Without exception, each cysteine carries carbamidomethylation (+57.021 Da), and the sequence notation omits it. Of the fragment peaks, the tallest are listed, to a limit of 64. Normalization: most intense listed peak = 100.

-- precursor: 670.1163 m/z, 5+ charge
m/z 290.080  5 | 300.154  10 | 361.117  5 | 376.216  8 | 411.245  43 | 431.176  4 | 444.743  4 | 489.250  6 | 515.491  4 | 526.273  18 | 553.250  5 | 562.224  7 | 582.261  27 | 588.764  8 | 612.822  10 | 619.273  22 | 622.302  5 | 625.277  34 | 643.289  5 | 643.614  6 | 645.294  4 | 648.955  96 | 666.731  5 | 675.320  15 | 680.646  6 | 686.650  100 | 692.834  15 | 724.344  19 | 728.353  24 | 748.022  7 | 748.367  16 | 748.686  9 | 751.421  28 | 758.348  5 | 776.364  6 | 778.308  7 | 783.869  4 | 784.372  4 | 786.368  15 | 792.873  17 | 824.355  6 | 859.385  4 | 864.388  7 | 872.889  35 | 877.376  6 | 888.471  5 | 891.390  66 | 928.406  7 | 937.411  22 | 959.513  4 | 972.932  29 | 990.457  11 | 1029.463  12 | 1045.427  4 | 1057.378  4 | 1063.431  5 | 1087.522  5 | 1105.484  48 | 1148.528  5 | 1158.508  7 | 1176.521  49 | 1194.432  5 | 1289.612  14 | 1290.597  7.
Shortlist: {"LPMFGETDVDAILAECEACHQAHPKN(+0.98)HVR": "strong", "PLMFGETDVDAILAECEACHQAHPKN(+0.98)HVR": "very weak"}
Two adjacent residues could be the other way round.
Mods: deamidation on N26
Chemical formula: C142H220N42O46S3
Explained intensity: 85%
Bond coverage: 20 of 28
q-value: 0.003
Protein: Ribulose bisphosphate carboxylase small subunit (cbbS, A0A9E4N538)
Order taken from the database: L1-F4, G5-E6, H20-Q21, P24-K25, H27-R29
Marked peaks for the leading candidate:
m/z 686.650: y17^3
m/z 648.955: y16^3
m/z 891.390: b8
m/z 1176.521: b11
m/z 1105.484: b10
m/z 411.245: y3
m/z 872.889: y14^2
m/z 625.277: y15^3
m/z 972.932: y16^2
m/z 751.421: y6
m/z 582.261: y14^3
m/z 728.353: y12^2
m/z 937.411: y15^2
m/z 724.344: y18^3
m/z 526.273: y4
m/z 792.873: y13^2
m/z 748.367: a7
m/z 675.320: b6
m/z 786.368: y20^3
m/z 692.834: y11^2
m/z 1289.612: b12
m/z 1029.463: y17^2
m/z 990.457: b9
m/z 612.822: y10^2
m/z 300.154: internal DAI
m/z 376.216: y6^2
m/z 748.022: y19^3
m/z 1158.508: b11-H2O
m/z 928.406: y15-H2O^2
m/z 776.364: b7
m/z 489.250: b4
m/z 888.471: y7
m/z 290.080: internal EC
m/z 361.117: internal AEC
m/z 758.348: b7-H2O
m/z 1148.528: a11
m/z 784.372: y13-H2O^2 13C
m/z 444.743: y7^2
m/z 431.176: internal TDVD
m/z 959.513: y8
m/z 783.869: y13-H2O^2

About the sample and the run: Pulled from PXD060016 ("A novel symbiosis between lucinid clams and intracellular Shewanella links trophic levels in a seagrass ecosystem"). Sample details: organism: Loripes orbiculatus with symbionts (Candidatus Thiodiazotropha taylori, Shewanella sp.); material: gill tissue; setting: intertidal seagrass sediment. Digested with trypsin. The instrument was Q Exactive HF, and the fragmentation method was HCD.